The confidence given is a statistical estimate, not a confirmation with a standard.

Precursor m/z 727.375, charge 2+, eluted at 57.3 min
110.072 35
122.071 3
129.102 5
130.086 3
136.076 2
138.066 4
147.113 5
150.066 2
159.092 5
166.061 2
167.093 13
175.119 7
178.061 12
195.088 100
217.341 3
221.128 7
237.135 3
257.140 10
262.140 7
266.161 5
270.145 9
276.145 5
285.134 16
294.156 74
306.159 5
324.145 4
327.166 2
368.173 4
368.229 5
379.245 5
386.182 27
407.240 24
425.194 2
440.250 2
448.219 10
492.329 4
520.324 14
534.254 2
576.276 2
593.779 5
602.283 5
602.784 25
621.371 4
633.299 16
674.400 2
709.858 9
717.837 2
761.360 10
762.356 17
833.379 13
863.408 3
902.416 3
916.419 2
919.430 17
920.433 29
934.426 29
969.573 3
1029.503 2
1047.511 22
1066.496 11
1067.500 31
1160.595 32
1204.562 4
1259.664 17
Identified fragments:
147.113 → y1+ +K
262.140 → y2+ +D
448.219 → y3+ +W
576.276 → y4+ +Q
633.299 → y5+ +G
833.379 → y7+ +AE
934.426 → y8+ +T
1047.511 → y9+ +L
1160.595 → y10+ +L
1259.664 → y11+ +V
195.088 → b2+ +GH
294.156 → b3+ +V
407.240 → b4+ +L
520.324 → b5+ +L
621.371 → b6+ +T
129.102 → y1-H2O+
130.086 → y1-NH3+
916.419 → y8-H2O+
1029.503 → y9-H2O+
276.145 → b3-H2O+
674.400 → b7-H2O+
167.093 → a2+
266.161 → a3+
379.245 → a4+
492.329 → a5+
237.135 → internal HV
110.072 → Imm-H
159.092 → Imm-W
Possible peptides:
1) GHVLLTAEGQWDK, 99%
Mods: none
Formula: C65H100N18O20
Theoretical neutral mass: 1452.7361 Da
Matched intensity: 60%
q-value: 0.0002
Taxon: Phaffia rhodozyma
Precursor neutral mass: 1452.735 Da
Order not shown by the fragments: G1-H2, A7-E8
Probable second peptide in the scan: TFHFGTPTQEMR, 2+, precursor 726.34. Ions: y1+ 175.119, y2+ 306.159, b3+ 386.182, y6+ 761.360, y8+ 919.430, y9+ 1066.496

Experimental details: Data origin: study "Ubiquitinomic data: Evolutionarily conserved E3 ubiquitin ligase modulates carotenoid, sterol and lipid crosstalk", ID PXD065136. The specimen is from Phaffia rhodozyma. Sample conditions: strain: CBS 6938; genotype: wild type; material: cells; time: 12 h culture; extract: K-ε-GG ubiquitin remnant peptide enrichment. The digesting enzyme was trypsin. MS instrument: Q Exactive HF-X | fragmentation: HCD.